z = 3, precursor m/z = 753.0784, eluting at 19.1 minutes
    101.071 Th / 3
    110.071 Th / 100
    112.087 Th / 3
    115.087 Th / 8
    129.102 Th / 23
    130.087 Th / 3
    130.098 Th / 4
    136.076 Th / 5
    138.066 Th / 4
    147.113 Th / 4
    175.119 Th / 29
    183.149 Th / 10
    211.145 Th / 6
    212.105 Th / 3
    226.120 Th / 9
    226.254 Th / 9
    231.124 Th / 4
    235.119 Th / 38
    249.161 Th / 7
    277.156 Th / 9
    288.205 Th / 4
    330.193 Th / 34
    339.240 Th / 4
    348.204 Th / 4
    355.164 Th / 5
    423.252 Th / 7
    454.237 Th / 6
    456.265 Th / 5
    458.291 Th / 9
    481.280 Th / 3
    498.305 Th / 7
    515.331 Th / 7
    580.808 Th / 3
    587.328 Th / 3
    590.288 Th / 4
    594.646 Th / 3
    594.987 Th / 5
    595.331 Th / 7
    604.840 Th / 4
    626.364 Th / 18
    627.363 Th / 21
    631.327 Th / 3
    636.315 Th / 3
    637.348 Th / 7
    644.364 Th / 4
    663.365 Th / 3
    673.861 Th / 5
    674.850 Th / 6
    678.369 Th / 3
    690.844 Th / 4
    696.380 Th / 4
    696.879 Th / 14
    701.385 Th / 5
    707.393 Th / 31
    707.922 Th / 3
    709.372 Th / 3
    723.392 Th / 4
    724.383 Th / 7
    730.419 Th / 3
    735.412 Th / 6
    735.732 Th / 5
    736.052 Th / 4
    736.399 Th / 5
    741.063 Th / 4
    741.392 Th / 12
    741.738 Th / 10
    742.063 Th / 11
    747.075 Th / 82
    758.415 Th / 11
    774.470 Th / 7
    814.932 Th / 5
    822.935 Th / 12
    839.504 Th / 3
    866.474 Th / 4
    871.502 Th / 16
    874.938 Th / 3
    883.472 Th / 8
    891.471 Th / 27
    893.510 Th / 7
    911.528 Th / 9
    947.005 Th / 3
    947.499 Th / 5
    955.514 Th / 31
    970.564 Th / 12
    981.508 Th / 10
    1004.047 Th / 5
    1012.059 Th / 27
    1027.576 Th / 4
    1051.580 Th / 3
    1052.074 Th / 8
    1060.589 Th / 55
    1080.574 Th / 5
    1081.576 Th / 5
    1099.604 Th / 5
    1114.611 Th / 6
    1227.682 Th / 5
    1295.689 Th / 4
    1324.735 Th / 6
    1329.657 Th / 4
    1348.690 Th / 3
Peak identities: -
Putative IDs: no reliable match
Neutral mass: 2256.213 Da

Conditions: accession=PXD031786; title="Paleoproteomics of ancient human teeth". Material from Homo sapiens was analysed. The sample: material: ancient tooth. Cleaved with trypsin. The measurements were made on Orbitrap Exploris 480.